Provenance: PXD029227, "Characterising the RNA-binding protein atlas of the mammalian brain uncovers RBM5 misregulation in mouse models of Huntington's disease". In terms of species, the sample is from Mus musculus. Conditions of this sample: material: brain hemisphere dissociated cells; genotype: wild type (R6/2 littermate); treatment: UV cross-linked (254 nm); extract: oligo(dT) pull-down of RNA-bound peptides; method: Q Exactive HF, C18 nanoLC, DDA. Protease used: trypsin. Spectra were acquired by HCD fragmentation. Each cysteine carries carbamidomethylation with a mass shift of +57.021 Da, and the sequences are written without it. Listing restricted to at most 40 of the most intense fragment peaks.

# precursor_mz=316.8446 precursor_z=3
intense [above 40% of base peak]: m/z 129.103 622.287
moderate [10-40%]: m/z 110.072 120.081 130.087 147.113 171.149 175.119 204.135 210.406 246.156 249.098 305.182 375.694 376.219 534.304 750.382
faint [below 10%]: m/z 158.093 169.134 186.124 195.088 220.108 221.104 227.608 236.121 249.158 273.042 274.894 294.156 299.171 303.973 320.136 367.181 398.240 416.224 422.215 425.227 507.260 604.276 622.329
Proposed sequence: VVKDMATGK [99%]
PTMs: none; Formula: C40H73N11O13S; Calculated mass: 947.5110 Da; Explained intensity: 60%; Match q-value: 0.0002; Order not fixed by the main ion series: none
Ion assignments:
147.113  y1
204.135  y2
305.182  y3
376.219  y4
507.260  y5
622.287  y6
750.382  y7
375.694  y7++
425.227  y8++
129.103  y1-H2O
130.087  y1-NH3
186.124  y2-H2O
604.276  y6-H2O
367.181  y7-NH3++
416.224  y8-H2O++
171.149  a2